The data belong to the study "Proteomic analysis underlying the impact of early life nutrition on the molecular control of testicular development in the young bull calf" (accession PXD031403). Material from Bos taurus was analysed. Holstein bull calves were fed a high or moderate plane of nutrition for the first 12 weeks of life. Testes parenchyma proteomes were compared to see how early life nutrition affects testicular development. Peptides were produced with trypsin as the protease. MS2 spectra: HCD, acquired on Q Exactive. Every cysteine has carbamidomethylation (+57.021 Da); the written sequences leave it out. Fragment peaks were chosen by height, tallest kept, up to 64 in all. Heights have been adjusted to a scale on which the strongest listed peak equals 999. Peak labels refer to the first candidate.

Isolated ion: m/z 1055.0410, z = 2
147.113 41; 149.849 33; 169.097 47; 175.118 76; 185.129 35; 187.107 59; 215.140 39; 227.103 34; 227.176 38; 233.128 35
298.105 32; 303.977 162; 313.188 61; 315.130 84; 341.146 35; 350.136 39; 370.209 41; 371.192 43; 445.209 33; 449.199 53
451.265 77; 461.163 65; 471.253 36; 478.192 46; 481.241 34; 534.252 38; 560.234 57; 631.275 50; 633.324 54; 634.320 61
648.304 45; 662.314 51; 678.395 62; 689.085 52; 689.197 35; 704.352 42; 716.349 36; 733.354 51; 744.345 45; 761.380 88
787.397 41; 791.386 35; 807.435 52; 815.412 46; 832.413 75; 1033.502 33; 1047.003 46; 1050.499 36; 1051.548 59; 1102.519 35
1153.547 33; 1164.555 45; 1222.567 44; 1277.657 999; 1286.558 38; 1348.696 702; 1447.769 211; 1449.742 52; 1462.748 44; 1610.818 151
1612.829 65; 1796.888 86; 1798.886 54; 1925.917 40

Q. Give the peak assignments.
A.
mz,ion
1277.657,y10+
1348.696,y11+
1447.769,y12+
1610.818,y13+
761.380,b7+
1796.888,y15+
315.130,int(QGE)
451.265,y3+
175.118,y1+
832.413,b8+
678.395,y5+
313.188,b3+
634.320,a6+
1051.548,y8+
807.435,y6+
662.314,b6+
169.097,int(AP)
478.192,int(QGEY)
744.345,b7-NH3+
370.209,b4+
350.136,int(GEY)
185.129,b2+
481.241,b5-H2O+
227.103,int(PE)

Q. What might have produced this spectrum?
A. LAQGEYVAPEMIENIYIR 99%

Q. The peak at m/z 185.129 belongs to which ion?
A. The m/z 185.129 peak is b2+, meaning the first 2 residues (LA), charge 1+.

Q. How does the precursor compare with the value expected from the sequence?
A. Calc. m/z 1055.0379, error +2.9 ppm.

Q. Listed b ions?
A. b2, b3, b4, b6, b7 and b8.

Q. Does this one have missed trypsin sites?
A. It has none.